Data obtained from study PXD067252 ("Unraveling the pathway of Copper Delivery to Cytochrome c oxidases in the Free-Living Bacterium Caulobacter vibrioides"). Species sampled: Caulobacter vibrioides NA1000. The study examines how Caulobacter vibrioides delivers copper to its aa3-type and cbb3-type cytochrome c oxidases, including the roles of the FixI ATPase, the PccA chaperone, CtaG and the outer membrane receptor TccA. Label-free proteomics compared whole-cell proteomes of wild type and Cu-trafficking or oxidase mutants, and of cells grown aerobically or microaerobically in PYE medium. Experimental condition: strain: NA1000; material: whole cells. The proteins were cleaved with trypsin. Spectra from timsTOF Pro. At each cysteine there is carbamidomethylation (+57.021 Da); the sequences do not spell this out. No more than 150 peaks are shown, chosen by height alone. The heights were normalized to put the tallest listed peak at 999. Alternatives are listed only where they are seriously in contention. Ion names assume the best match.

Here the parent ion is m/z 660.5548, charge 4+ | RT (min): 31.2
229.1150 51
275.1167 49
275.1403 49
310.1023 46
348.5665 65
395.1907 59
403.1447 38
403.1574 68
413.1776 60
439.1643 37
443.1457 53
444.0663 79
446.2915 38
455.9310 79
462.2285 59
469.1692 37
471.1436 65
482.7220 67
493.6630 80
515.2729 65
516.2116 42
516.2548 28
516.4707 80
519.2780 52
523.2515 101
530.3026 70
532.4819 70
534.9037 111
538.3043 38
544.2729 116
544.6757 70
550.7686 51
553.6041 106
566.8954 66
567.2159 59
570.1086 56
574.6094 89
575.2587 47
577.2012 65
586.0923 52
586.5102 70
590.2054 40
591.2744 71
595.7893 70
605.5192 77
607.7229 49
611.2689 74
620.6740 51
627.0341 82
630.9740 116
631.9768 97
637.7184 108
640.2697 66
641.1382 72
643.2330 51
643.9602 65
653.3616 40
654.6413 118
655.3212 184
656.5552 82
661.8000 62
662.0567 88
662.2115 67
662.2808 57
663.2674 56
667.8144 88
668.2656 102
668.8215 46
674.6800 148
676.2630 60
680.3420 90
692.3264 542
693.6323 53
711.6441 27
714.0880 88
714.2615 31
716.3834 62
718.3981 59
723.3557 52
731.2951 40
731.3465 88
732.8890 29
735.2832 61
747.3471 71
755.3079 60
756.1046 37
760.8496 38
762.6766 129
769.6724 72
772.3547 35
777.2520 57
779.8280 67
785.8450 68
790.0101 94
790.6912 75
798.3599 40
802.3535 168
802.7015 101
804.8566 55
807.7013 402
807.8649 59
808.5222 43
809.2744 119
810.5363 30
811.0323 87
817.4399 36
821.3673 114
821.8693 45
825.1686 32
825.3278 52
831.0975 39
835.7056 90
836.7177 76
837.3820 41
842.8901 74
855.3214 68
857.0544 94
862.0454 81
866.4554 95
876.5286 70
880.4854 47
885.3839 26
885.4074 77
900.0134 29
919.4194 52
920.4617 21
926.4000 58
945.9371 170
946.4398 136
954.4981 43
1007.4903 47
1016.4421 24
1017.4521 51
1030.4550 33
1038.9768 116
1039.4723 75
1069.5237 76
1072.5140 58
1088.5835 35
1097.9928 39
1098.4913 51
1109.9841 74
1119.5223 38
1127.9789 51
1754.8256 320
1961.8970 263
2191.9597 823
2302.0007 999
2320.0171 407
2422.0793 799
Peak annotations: 462.2285 is y4 | 591.2744 is y5 | 692.3264 is y6 | 747.3471 is y12^2 | 945.9371 is y15^2 | 630.9740 is y15^3 | 1961.8970 is y16 | 654.6413 is y16^3 | 1038.9768 is y17^2 | 2191.9597 is y18 | 2320.0171 is y19 | 807.7013 is y20^3 | 769.6724 is b19^3 | 1030.4550 is y17-NH3^2 | 2302.0007 is y19-H2O | 731.2951 is b7-H2O | 1016.4421 is b17-NH3^2 | 946.4398 is y15^2 iso1 | 1039.4723 is y17^2 iso1
Call: AFTQDDAHIFCREEQVTEESAR (prob. 99%)
Molecular formula: C110H167N33O41S; Bonds covered: 11 of 21; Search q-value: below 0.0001; From protein: Threonine--tRNA ligase (thrS, B8GZS7); Taxon: Caulobacter vibrioides; Observed mass: 2638.190 Da